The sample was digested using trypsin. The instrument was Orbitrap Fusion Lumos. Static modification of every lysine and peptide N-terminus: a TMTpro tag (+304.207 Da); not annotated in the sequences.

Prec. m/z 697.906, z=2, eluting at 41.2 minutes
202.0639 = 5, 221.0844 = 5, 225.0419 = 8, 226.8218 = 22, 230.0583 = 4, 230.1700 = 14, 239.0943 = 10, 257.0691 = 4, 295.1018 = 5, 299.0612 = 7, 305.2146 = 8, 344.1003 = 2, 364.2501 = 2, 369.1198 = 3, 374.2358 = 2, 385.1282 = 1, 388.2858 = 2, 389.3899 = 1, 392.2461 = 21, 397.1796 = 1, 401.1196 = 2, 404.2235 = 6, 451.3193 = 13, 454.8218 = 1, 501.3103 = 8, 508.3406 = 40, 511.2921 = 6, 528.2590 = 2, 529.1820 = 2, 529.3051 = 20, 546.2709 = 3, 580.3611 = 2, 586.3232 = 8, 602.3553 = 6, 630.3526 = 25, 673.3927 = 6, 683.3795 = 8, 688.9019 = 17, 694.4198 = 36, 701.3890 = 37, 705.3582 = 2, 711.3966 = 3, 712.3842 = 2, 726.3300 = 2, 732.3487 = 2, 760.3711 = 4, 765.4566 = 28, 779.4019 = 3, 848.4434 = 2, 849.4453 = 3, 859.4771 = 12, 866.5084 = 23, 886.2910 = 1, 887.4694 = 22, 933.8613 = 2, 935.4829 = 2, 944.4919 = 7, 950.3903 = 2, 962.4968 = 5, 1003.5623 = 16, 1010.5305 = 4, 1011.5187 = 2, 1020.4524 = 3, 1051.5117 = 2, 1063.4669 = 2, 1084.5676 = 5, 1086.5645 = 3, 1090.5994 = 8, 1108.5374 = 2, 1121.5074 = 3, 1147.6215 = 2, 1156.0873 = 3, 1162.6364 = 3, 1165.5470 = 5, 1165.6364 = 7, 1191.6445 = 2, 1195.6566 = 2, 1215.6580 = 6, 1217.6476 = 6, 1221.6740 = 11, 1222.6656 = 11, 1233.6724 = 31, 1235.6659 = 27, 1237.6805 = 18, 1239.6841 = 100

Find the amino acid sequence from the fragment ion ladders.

Converting the precursor at m/z 697.906 (2+) to neutral mass gives 1393.797 Da.

The y ions, taken from the C-terminus, build up from water plus a proton (19.018):
y1 451.3193: +432.3015 = K(+304.21)
y2 508.3406: +57.0213 = G
y3 694.4198: +186.0792 = W
y4 765.4566: +71.0368 = A
y5 866.5084: +101.0518 = T
y6 1003.5623: +137.0539 = H
End of the y ladder to MH+: 391.24 = S with the terminal +304.21

We read the b series from the N-terminus, starting from a proton (1.007):
b1 392.2461: +391.2388 = S with the terminal +304.21
b2 529.3051: +137.0590 = H
b3 630.3526: +101.0475 = T
b4 701.3890: +71.0364 = A
b5 887.4694: +186.0804 = W
b6 944.4919: +57.0225 = G
MH+ less water exceeds the last b ion by 432.30, corresponding to K(+304.21)

Sequence matched: SHTAWGK (theoretical mass 1393.796 Da).

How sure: 99%
Identified fragments:
ion	m/z
tag ion	305.2146
a1	364.2501
b1	392.2461
y1	451.3193
a2	501.3103
y2	508.3406
b2-H2O	511.2921
b2	529.3051
a3	602.3553
b3	630.3526
a4	673.3927
b4-H2O	683.3795
prec-H2O^2	688.9019
y3	694.4198
b4	701.3890
y4	765.4566
a5	859.4771
y5	866.5084
b5	887.4694
b6	944.4919
y6	1003.5623